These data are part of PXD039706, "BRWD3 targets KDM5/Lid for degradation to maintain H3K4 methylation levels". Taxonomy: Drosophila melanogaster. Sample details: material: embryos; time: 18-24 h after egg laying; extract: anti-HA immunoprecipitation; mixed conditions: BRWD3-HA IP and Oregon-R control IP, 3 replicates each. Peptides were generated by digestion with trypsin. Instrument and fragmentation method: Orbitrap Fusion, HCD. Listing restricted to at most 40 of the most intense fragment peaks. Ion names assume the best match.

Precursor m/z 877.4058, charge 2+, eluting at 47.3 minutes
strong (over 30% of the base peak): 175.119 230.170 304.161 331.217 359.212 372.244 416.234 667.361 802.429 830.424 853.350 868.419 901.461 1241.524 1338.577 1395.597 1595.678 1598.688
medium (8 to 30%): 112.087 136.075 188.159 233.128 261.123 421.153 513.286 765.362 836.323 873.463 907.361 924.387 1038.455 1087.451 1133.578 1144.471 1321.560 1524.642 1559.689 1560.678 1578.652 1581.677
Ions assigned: 175.119 y1+ +R, 304.161 y2+ +E, 853.350 y6+, 924.387 y7+ +A, 1087.451 y8+ +Y, 1144.471 y9+ +G, 1241.524 y10+ +P, 1338.577 y11+ +P, 1395.597 y12+ +G, 359.212 b1+ +[TMT6plex]-E, 416.234 b2+ +G, 513.286 b3+ +P, 667.361 b5+ +PG, 830.424 b6+ +Y, 901.461 b7+ +A, 836.323 y6-NH3+, 907.361 y7-NH3+, 1321.560 y11-NH3+, 331.217 a1+, 802.429 a6+, 873.463 a7+, 233.128 internal-PY-CO, 261.123 internal-PY, 421.153 internal-PYC[Carbamidomethyl], 112.087 Imm-R-NH3, 136.075 Imm-Y, 230.170 intact tag
What it could be:
1. [TMT6plex]-EGPPGYAPYC[Carbamidomethyl]EER - 0.99
Modifications: a TMT 6/10/11-plex tag on the N-terminus and carbamidomethylation on C10
Monoisotopic mass: 1752.7980 Da
Mass error: -0.6 ppm
Backbone bonds with an ion: 9 of 12
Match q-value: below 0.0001
Observed mass: 1752.797 Da